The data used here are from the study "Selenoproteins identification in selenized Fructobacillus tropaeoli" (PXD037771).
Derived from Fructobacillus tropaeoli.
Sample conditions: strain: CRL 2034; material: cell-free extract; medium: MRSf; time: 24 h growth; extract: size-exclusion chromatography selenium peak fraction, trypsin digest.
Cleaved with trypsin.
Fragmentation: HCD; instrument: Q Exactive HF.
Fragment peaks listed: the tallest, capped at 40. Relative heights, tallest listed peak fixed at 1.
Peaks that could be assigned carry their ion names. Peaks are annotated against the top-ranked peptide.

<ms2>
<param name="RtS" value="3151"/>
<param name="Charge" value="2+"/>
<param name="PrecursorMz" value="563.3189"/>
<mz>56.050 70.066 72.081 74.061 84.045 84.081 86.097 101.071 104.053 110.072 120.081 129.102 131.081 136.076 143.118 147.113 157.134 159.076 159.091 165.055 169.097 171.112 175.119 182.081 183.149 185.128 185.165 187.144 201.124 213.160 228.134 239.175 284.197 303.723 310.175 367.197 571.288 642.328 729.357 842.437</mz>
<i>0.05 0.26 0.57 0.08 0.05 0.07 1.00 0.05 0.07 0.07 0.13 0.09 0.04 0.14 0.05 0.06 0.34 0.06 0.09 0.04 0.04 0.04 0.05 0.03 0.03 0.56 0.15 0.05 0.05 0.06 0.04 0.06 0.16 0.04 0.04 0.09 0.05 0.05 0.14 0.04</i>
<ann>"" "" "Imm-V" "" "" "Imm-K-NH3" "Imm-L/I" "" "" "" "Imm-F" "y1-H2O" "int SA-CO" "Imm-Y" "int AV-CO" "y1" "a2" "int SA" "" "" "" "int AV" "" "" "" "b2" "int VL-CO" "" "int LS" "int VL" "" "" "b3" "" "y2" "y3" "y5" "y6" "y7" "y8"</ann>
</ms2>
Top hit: LAVLSAGFGYK
Match probability: 99%
Chemical formula: C54H84N12O14
Error: +0.2 ppm
Explained intensity: 79%
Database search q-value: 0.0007
Species: Fructobacillus tropaeoli
Observed mass: 1124.623 Da
Order taken from the database: L1-A2, G7-F8